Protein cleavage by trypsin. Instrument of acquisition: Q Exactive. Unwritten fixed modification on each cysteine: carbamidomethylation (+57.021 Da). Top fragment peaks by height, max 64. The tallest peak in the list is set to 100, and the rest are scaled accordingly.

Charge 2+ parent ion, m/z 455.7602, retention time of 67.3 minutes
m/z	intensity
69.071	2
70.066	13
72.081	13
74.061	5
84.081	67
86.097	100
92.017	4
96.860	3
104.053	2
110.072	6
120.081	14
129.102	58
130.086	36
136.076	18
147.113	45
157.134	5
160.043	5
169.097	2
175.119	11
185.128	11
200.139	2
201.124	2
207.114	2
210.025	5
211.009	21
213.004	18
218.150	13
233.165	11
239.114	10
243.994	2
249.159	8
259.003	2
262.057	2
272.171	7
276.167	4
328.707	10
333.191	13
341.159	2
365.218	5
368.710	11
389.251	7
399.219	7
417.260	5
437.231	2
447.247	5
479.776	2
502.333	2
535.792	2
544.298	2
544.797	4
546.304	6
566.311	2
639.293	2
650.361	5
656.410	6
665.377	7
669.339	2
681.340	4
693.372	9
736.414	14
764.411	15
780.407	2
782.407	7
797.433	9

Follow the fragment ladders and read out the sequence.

The precursor appears at m/z 455.7602 with charge 2+; its neutral mass is 909.506 Da.

Beginning at water plus a proton (19.018), read the y ions from the C-terminus:
y1 147.113: +128.095 = K
y2 218.150: +71.037 = A
y3 365.218: +147.068 = F
y5 650.361: +285.143 = a gap that fits E + R, or V + W (order open)
y6 797.433: +147.072 = F
The gap from the last y ion to the whole peptide (MH+) is 113.08, which corresponds to L/I

From a start of one proton (1.007), the b ions read from the N-terminal end:
b? 417.260: +416.253 = residues not identified by this step
b? 546.304: +129.044 = E
b? 693.372: +147.068 = F
b? 764.411: +71.039 = A
From the last b ion to the whole peptide (MH+, less water): 128.09 = K

Across the two ladders, b 417.260 to the complement of y 650.361: 156.10 = R

Match: IFREFAK, calculated mass 909.507 Da. Telling L from I takes more than these masses.

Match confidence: 99%
Labelled peaks: 84.08 [K-17 immonium], 86.10 [L/I immonium], 120.08 [F immonium], 129.10 [y1-18], 130.09 [y1-17], 147.11 [y1], 200.14 [y2-18], 201.12 [y2-17], 218.15 [y2], 233.17 [a2], 365.22 [y3], 399.22 [y6^2], 417.26 [b3], 447.25 [precursor-17^2], 546.30 [b4], 650.36 [y5], 665.38 [a5], 693.37 [b5], 736.41 [a6], 764.41 [b6], 780.41 [y6-17], 797.43 [y6]